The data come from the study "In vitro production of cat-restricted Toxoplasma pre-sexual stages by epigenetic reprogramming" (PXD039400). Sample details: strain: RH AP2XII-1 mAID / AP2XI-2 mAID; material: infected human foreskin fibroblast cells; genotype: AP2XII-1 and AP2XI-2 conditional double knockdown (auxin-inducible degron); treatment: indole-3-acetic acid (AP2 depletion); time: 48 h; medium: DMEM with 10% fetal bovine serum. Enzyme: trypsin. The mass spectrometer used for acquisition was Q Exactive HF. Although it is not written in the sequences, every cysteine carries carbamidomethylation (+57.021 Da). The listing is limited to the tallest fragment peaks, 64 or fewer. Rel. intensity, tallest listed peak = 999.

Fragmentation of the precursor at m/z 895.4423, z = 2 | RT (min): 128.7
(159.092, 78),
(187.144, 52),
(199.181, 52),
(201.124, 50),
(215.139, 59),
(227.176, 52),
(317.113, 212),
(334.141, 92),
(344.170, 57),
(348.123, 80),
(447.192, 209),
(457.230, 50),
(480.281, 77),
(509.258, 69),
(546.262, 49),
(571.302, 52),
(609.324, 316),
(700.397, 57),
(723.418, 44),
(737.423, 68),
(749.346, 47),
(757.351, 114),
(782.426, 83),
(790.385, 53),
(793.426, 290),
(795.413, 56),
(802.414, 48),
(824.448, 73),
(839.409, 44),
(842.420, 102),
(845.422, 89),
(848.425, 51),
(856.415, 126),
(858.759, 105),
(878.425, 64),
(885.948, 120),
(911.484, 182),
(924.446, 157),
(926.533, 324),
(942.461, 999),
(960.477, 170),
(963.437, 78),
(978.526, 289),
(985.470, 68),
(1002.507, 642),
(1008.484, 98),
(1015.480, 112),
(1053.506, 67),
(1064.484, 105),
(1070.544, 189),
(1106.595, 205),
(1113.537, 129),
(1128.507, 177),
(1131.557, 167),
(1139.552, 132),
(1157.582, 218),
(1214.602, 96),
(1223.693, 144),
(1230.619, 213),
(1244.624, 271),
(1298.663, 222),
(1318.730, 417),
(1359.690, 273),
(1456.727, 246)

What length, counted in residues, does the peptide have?
Length: 16 residues.

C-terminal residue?
Glutamate, written E.

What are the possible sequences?
VTMDVSSKPPATIEWE (high)

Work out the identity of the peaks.
159.092: W immonium
201.124: b2
334.141: y2
348.123: int. TMD
447.192: b4
480.281: int. PPATI
546.262: b5
609.324: int. PPATIE
848.425: b8
924.446: y8-H2O
942.461: y8
1053.506: y9-NH3
1070.544: y9
1139.552: y10-H2O
1157.582: y10
1214.602: b12
1244.624: y11
1456.727: b14

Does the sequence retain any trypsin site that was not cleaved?
Missed sites: 0.

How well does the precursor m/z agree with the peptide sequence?
A theoretical m/z of 895.4375 puts the error at +5.4 ppm.

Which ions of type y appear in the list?
y2, y8, y9, y10 and y11.

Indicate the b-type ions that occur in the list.
b2, b4, b5, b8, b12 and b14.